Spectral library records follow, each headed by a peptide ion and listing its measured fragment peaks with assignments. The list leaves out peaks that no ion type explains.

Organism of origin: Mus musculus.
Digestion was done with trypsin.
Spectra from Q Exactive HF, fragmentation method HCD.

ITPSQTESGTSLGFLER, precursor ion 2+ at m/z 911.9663
* (1608.782, 19) y15
* (1511.734, 16) y14
* (1424.697, 13) y13
* (1407.682, 7) y13-NH3
* (1296.644, 58) y12
* (1278.632, 4) y12-H2O
* (1195.598, 51) y11
* (1066.555, 78) y10
* (979.522, 44) y9
* (922.500, 17) y8
* (903.452, 5) precursor-NH3^2
* (855.420, 10) y16^2
* (821.453, 23) y7
* (804.898, 100) y15^2
* (795.892, 30) y15-H2O^2
* (734.423, 15) y6
* (703.848, 9) y13-H2O^2
* (621.336, 35) y5
* (564.313, 6) y4
* (543.242, 12) internal-PSQTE
* (417.246, 13) y3
* (414.199, 13) internal-TPSQ
* (313.151, 25) internal-PSQ
* (304.162, 9) y2
* (295.140, 25) internal-PSQ-H2O
* (230.113, 5) internal-QT
* (216.098, 5) internal-SQ
* (215.139, 9) b2
* (199.108, 4) internal-TP
* (187.144, 9) a2
* (185.092, 12) internal-PS
* (175.119, 12) y1
* (171.113, 5) internal-LG
* (157.098, 7) internal-PS-CO
Confidence: 0.99

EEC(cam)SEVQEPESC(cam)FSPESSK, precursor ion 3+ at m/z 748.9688
* (1254.531, 89) y11
* (1157.480, 28) y10
* (1028.436, 90) y9
* (991.366, 16) b8
* (973.351, 12) b8-H2O
* (941.407, 31) y8
* (862.326, 16) b7
* (781.374, 71) y7
* (734.267, 25) b6
* (716.257, 18) b6-H2O
* (708.263, 10) internal-PESC(cam)FS
* (635.199, 31) b5
* (634.305, 75) y6
* (627.770, 81) y11^2
* (618.763, 21) y11-H2O^2
* (617.188, 29) b5-H2O
* (547.273, 100) y5
* (529.259, 11) y5-H2O
* (488.146, 14) b4-H2O
* (476.179, 18) internal-C(cam)SEV
* (401.113, 50) b3-H2O
* (377.114, 13) internal-EC(cam)S
* (359.101, 13) internal-EC(cam)S-H2O
* (357.176, 12) internal-EVQ
* (321.177, 34) y3
* (314.134, 28) internal-PES
* (259.092, 11) b2
* (258.109, 34) internal-QE
* (248.070, 17) internal-C(cam)S
* (241.082, 42) b2-H2O
* (240.098, 10) internal-QE-H2O
* (234.145, 13) y2
* (228.134, 16) internal-VQ
* (227.103, 63) internal-EP
* (199.108, 37) internal-EP-CO
* (147.113, 11) y1
Confidence: 0.99

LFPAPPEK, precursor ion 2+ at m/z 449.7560
* (638.352, 44) y6
* (541.300, 10) y5
* (526.298, 10) b5
* (470.262, 100) y4
* (452.252, 6) y4-H2O
* (373.209, 12) y3
* (324.156, 8) internal-PPE
* (319.680, 33) y6^2
* (276.156, 12) y2
* (261.160, 21) b2
* (258.145, 9) y2-H2O
* (233.165, 67) a2
* (147.113, 12) y1
Confidence: 0.99